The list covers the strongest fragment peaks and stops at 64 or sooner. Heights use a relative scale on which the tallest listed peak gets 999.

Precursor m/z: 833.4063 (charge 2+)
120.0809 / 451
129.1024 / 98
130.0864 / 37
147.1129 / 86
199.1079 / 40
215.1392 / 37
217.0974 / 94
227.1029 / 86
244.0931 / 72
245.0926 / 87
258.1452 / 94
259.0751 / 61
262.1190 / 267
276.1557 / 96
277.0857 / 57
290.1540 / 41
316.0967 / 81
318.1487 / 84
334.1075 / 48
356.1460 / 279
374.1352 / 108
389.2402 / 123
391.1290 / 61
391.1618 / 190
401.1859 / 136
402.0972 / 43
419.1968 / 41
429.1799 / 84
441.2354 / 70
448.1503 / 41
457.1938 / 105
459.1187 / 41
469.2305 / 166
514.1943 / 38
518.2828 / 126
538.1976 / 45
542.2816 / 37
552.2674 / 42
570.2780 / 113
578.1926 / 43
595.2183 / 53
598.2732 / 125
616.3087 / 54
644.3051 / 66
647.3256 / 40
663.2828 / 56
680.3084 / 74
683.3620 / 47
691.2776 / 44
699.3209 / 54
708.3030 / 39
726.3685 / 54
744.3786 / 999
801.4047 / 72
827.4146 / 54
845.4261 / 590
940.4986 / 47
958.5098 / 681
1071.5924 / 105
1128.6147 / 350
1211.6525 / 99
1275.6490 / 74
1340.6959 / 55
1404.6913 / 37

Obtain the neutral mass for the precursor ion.
The value is 1664.798 Da, the product of (m/z − 1.00728) and 2.

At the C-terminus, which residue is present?
K = lysine.

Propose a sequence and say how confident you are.
FNEM[Oxidation]GIITPEEIEK
ID confidence: firm, 99%

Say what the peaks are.
744.3786 is y6 | 958.5098 is y8 | 845.4261 is y7 | 120.0809 is imm F | 1128.6147 is y10 | 356.1460 is internal PEE | 262.1190 is b2 | 391.1618 is b3 | 469.2305 is internal PEEI | 518.2828 is y4 | 598.2732 is internal PEEIE | 389.2402 is y3 | 374.1352 is b3-NH3 | 457.1938 is internal TPEE | 1071.5924 is y9 | 1211.6525 is y11-CH4SO | 129.1024 is y1-H2O | 276.1557 is y2 | 258.1452 is y2-H2O | 245.0926 is b2-NH3 | 227.1029 is internal PE | 147.1129 is y1 | 318.1487 is internal M[Oxidation]GI | 316.0967 is internal EM[Oxidation]G-H2O | 680.3084 is a6 | 1275.6490 is y11 | 244.0931 is internal NE | 801.4047 is parent-CH4SO 2+ | 441.2354 is internal ITPE | 644.3051 is b6-CH4SO | 259.0751 is internal EM[Oxidation]-H2O | 391.1290 is internal NEM[Oxidation] | 277.0857 is internal EM[Oxidation] | 1340.6959 is y12-CH4SO | 726.3685 is y6-H2O | 827.4146 is y7-H2O | 595.2183 is b5 | 334.1075 is internal EM[Oxidation]G | 940.4986 is y8-H2O | 538.1976 is b4 | 691.2776 is b6-NH3 | 578.1926 is b5-NH3 | 448.1503 is internal NEM[Oxidation]G | 199.1079 is internal TP | 647.3256 is y5 | 708.3030 is b6 | 130.0864 is y1-NH3 | 215.1392 is internal IT | 1404.6913 is y12

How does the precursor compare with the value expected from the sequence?
The error is +0.8 ppm, given a calculated m/z of 833.4056.

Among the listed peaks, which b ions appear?
b2, b3, b4, b5 and b6.